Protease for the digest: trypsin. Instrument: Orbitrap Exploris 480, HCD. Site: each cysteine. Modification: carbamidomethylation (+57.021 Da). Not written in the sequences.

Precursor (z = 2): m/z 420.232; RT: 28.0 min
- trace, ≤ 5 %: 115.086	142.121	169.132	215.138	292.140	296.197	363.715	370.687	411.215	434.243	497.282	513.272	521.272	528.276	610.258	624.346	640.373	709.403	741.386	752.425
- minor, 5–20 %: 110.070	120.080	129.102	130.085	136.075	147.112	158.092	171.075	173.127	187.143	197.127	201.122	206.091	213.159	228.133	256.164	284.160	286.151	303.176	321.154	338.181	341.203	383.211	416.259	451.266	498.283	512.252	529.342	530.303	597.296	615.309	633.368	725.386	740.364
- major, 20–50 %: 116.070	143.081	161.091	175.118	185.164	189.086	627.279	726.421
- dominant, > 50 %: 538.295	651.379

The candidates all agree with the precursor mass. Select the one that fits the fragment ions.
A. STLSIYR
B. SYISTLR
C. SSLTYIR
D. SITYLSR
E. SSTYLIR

STLSIYR, candidate A.

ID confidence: confident, 99%
Fragment assignments:
136.075  imm. Y
158.092  y1-NH3
161.091  a2
171.075  b2-H2O
173.127  int(LS-CO)
175.118  y1
187.143  int(TL-CO)
189.086  b2
197.127  int(TL-H2O)
201.122  int(LS)
215.138  int(TL)
284.160  b3-H2O
321.154  y2-NH3
338.181  y2
451.266  y3
521.272  y4-NH3
538.295  y4
633.368  y5-H2O
651.379  y5
752.425  y6